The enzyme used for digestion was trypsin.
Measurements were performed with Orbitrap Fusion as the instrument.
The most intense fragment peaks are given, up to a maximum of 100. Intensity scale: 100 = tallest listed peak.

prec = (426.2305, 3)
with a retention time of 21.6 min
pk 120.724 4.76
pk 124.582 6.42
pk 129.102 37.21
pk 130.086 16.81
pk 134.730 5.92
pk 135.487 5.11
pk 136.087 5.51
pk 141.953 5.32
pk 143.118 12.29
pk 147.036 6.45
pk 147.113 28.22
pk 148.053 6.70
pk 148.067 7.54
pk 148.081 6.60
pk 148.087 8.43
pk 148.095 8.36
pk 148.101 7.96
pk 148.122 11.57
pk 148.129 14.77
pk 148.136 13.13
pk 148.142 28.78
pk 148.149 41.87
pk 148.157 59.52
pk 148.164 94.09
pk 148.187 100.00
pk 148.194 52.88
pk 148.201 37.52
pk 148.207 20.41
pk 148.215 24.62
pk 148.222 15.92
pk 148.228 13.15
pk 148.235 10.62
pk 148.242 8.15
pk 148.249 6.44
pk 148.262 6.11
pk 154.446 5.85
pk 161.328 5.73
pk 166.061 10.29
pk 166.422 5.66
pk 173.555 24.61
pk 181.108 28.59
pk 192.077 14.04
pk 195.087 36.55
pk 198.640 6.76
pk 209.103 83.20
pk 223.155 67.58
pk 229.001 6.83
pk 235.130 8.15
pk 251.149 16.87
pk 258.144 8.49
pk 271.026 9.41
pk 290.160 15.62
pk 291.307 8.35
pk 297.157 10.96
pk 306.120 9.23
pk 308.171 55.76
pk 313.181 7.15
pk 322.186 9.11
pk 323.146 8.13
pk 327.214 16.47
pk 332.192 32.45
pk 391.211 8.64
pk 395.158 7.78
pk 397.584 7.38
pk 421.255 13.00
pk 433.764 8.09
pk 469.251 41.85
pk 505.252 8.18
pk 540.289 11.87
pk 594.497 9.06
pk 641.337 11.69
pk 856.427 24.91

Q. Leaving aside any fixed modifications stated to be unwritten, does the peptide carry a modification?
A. No.

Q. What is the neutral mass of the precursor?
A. Take the m/z, subtract 1.00728, multiply what remains by 3, and you get 1275.670 Da.

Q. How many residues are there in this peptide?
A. It has 12 residues.

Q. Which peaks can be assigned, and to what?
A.
m/z 147.113: y1+
m/z 332.192: y3+
m/z 469.251: y4+
m/z 235.130: y4++
m/z 540.289: y5+
m/z 641.337: y6+
m/z 856.427: y8+
m/z 308.171: b3+
m/z 421.255: b4+
m/z 129.102: y1-H2O+
m/z 130.086: y1-NH3+
m/z 258.144: y2-NH3+
m/z 290.160: b3-H2O+
m/z 143.118: a2+
m/z 322.186: internal AHI
m/z 323.146: internal HGQ

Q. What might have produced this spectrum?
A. VAHISQTAHGQK
Confidence in the match: secure

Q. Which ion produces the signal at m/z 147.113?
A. What appears at m/z 147.113 is y1+, namely the last residue (K), charge 1+.

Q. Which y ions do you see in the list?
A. y1, y3, y4, y5, y6 and y8.

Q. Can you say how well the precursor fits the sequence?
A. Since the calculated m/z is 426.2301, the error works out to +1.0 ppm.